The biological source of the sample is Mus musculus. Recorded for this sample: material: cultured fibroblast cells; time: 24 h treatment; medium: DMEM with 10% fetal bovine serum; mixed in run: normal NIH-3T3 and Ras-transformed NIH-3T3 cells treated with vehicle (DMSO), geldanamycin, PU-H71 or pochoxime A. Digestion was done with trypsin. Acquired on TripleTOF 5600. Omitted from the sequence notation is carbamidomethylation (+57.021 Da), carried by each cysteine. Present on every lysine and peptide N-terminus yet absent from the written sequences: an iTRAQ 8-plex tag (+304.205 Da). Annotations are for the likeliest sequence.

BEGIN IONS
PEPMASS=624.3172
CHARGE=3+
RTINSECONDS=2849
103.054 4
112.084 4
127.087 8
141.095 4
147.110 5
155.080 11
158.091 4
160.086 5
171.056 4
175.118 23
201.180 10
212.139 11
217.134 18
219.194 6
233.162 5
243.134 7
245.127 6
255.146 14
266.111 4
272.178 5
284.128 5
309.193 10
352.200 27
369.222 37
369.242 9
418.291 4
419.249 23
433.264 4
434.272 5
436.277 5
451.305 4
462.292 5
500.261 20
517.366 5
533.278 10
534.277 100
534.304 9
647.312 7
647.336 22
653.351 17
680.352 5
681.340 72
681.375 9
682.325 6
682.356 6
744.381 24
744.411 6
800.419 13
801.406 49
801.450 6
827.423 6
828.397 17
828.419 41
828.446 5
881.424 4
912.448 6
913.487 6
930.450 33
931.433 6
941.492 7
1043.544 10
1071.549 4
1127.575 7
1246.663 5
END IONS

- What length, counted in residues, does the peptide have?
  Length: 13 residues.

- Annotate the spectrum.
  int. GP-CO	127.087
int. GP	155.080
y1-NH3	158.091
y1	175.118
int. PF-CO	217.134
int. LE	243.134
int. PF	245.127
y2-NH3	255.146
y3-NH3	352.200
y3	369.222
b1	419.249
y4	500.261
b2	534.277
y5	647.336
a3	653.351
b3	681.340
y6	744.381
a4	800.419
y7	801.406
b4	828.419
y8-H2O	912.448
y8	930.450
b5	941.492
y9	1043.544
b7	1127.575

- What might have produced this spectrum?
  NDFFLEGPFMPPR [99%]

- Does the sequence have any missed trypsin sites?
  No.

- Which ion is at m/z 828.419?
  The ion observed at m/z 828.419 is b4. It represents the first 4 residues (NDFF), charge 1+.